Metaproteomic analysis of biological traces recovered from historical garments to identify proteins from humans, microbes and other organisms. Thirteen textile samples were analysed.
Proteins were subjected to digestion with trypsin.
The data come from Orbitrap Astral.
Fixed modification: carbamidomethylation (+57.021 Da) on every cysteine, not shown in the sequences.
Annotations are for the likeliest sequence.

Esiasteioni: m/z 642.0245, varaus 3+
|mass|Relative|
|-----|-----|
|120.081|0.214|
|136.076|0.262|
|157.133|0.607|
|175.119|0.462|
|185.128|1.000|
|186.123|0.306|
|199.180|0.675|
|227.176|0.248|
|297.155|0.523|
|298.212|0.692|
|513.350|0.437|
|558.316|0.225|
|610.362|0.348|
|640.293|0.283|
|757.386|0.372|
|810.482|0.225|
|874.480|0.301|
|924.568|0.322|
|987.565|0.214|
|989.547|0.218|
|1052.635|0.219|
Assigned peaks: 157.133 a(2), 175.119 y(1), 185.128 b(2), 199.180 internal LI-28, 227.176 internal LI, 297.155 internal PAQ, 298.212 b(3), 513.350 y(4), 558.316 y(9)^2, 757.386 y(13)^2, 810.482 y(7)-64, 874.480 y(7), 987.565 y(8)
Best match: LALIDDPAQLDVM(+15.99)PLKR, almost certain, 99%
PTMs: oxidation on M13 | Chemical formula: C85H146N22O26S | Theoretical neutral mass: 1923.0499 Da | Matched intensity: 73% | Bonds covered: 8 of 16 | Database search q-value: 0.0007 | Neutral mass: 1923.052 Da | Stretches of unproven order: L1-A2, D5-A8, D11-M13, P14-K16